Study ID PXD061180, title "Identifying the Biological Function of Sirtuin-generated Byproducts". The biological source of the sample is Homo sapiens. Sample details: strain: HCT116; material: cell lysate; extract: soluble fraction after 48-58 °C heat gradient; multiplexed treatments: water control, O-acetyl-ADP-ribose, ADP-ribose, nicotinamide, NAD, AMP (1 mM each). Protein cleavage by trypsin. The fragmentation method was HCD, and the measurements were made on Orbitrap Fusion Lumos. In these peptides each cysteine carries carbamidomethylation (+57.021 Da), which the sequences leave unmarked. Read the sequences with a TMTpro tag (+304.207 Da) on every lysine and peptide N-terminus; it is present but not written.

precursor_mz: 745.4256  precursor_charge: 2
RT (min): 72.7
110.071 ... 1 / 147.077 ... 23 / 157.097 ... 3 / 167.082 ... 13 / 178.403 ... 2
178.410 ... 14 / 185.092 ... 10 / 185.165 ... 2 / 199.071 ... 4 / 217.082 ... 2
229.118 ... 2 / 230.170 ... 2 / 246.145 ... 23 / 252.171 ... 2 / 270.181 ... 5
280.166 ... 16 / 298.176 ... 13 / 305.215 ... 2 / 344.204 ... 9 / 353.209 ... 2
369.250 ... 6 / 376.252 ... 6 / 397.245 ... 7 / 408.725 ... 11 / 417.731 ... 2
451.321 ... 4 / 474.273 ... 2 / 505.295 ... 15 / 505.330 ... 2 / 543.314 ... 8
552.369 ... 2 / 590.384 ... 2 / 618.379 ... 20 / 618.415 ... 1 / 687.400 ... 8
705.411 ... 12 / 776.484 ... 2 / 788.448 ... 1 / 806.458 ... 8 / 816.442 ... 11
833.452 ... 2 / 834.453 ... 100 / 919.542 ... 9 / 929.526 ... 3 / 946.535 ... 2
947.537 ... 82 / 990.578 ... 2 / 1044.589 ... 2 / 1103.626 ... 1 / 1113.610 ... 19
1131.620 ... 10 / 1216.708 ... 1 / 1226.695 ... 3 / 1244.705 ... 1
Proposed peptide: AEISELPSIVQ, probability 0.99
Elemental formula: C60[13C]7H113N13[15N]2O22 | Matched intensity: 85% | Bond coverage: 10 of 10 | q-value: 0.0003 | Source protein: Glycine--tRNA ligase (GARS1, P41250) | Protein positions: 697-707 | Organism: Homo sapiens | Neutral mass: 1488.837 Da | Cleavage: one end was not made by the enzyme
Labelled peaks: 147.08 [y(1)], 157.10 [PS-28 internal], 167.08 [PS-18 internal], 185.09 [PS internal], 199.07 [SE-18 internal], 217.08 [SE internal], 229.12 [y(2)-17], 246.15 [y(2)], 280.17 [LPS-18 internal], 298.18 [LPS internal], 305.22 [tag ion], 376.25 [b(1)], 397.25 [PSIV internal], 505.30 [b(2)], 543.31 [y(5)], 590.38 [a(3)], 618.38 [b(3)], 687.40 [b(4)-18], 705.41 [b(4)], 806.46 [a(5)], 816.44 [b(5)-18], 834.45 [b(5)], 919.54 [a(6)], 929.53 [b(6)-18], 947.54 [b(6)], 1044.59 [b(7)], 1103.63 [a(8)], 1113.61 [b(8)-18], 1131.62 [b(8)], 1216.71 [a(9)], 1226.70 [b(9)-18], 1244.71 [b(9)]